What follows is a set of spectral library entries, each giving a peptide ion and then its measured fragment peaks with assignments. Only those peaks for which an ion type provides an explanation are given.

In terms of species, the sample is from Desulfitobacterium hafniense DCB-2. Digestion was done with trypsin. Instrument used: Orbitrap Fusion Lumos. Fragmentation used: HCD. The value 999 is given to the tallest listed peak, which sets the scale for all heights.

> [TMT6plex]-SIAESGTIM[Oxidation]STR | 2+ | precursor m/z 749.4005
158.094 42 <y1-NH3>, 175.120 130 <y1>, 230.172 170 <tag ion>, 259.143 55 <y2-NH3>,
276.169 38 <y2>, 289.210 51 <a1>, 317.205 133 <b1>, 402.295 62 <a2>,
430.290 86 <b2>, 501.328 126 <b3>, 630.371 144 <b4>, 717.399 999 <b5>,
774.425 62 <b6>, 804.428 87 <y8-CH4SO>, 847.477 42 <a7>, 857.462 74 <b7-H2O>,
875.473 143 <b7>, 933.473 47 <y9-CH4SO>, 960.563 139 <a8>, 988.557 76 <b8>,
1004.506 120 <y10-CH4SO>, 1071.594 49 <b9-CH4SO>, 1117.594 81 <b9-H2O>, 1204.624 71 <b10-H2O>
How sure: firm, 99%

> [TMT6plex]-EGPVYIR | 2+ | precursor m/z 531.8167
112.088 58 <R-NH3 immonium>, 136.077 525 <Y immonium>, 155.083 58 <GP internal>, 158.094 160 <y1-NH3>,
175.121 999 <y1>, 230.172 424 <tag ion>, 249.162 159 <YI-CO internal>, 254.152 110 <GPV internal>,
271.179 166 <y2-NH3>, 277.157 71 <YI internal>, 288.206 56 <y2>, 331.221 216 <a1>,
359.216 254 <b1>, 360.195 64 <PVY internal>, 416.238 430 <b2>, 434.244 106 <y3-NH3>,
451.270 59 <y3>, 513.293 112 <b3>, 584.366 531 <a4>, 612.361 946 <b4>,
647.393 91 <y5>, 687.388 78 <y6-NH3>, 704.414 672 <y6>, 747.430 405 <a5>,
775.425 773 <b5>, 888.513 55 <b6>
How sure: firm, 99%

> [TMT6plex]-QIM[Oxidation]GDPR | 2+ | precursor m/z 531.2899
112.088 12 <R-NH3 immonium>, 158.094 29 <y1-NH3>, 175.121 235 <y1>, 230.172 81 <tag ion>,
254.164 37 <y2-H2O>, 255.148 89 <y2-NH3>, 272.174 999 <y2>, 330.237 46 <a1>,
358.233 137 <b1>, 443.323 112 <a2>, 471.319 67 <b2>, 554.357 24 <b3-CH4SO>,
611.378 23 <b4-CH4SO>, 726.406 499 <b5-CH4SO>, 790.404 102 <b5>
How sure: firm, 99%

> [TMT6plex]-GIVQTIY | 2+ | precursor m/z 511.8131
101.072 106 <Q immonium>, 136.077 148 <Y immonium>, 182.083 148 <y1>, 230.172 140 <tag ion>,
287.194 174 <b1>, 295.167 46 <y2>, 372.284 242 <a2>, 400.279 850 <b2>,
471.354 112 <a3>, 499.348 999 <b3>, 599.413 99 <a4>, 627.408 872 <b4>,
700.462 210 <a5>, 710.446 598 <b5-H2O>, 728.456 435 <b5>
How sure: firm, 99%

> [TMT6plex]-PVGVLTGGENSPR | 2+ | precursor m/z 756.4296
158.094 91 <y1-NH3>, 175.120 175 <y1>, 230.172 999 <tag ion>, 255.147 501 <y2-NH3>,
272.174 280 <y2>, 342.180 88 <y3-NH3>, 359.207 88 <y3>, 398.300 316 <a2>,
426.295 278 <b2>, 456.224 124 <y4-NH3>, 473.251 281 <y4>, 483.318 421 <b3>,
554.392 239 <a4>, 582.387 435 <b4>, 695.472 280 <b5>, 716.338 137 <y7>,
796.520 151 <b6>, 817.387 174 <y8>, 853.541 80 <b7>, 910.564 163 <b8>,
930.471 216 <y9>, 1011.612 68 <a9>, 1029.540 84 <y10>, 1039.607 179 <b9>,
1086.562 464 <y11>, 1153.650 118 <b10>, 1185.631 184 <y12>
How sure: firm, 99%